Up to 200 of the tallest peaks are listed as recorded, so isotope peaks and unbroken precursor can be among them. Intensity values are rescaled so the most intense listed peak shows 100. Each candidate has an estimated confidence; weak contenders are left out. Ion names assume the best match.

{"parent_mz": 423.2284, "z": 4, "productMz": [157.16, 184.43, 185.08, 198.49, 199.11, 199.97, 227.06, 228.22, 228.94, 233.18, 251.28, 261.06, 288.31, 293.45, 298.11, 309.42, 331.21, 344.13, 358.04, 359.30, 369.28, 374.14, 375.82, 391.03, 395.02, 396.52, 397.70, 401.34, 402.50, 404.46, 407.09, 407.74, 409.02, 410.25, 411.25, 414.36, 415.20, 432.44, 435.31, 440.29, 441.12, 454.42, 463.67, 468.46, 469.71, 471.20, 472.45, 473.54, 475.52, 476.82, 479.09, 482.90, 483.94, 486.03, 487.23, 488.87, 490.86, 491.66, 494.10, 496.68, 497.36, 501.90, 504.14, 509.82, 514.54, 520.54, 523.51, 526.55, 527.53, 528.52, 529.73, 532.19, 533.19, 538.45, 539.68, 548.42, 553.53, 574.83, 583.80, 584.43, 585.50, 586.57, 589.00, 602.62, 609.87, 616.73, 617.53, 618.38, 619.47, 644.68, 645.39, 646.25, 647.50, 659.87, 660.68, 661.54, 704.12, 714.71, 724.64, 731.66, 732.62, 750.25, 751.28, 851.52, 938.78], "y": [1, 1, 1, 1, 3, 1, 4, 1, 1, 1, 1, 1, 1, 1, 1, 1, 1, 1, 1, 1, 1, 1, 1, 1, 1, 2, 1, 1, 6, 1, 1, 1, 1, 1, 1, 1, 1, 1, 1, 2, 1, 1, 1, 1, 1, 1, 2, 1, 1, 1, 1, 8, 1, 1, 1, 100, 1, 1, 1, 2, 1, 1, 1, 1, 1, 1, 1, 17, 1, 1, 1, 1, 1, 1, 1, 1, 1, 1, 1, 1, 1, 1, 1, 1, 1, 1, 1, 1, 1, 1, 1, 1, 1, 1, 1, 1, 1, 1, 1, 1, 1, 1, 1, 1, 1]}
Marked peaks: 199.11 is a2 | 227.06 is b2 | 402.50 is y10 3+ | 472.45 is y4 | 473.54 is y4 13C | 488.87 is b9 2+ | 526.55 is y14 3+
Matches: {"LLGSDEHSHELAILR": "99%"}
PTMs: none | Molecular formula: C73H120N22O24 | Theoretical neutral mass: 1688.8846 Da | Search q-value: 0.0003 | Measured neutral mass: 1688.884 Da

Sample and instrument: Source organism: Oryza sativa. Sample conditions: material: undifferentiated cultured cells; extract: tryptic digest. For digestion, trypsin was used. MS/MS acquired on LTQ Orbitrap. Fragment masses are of low resolution, good to about 0.5 m/z.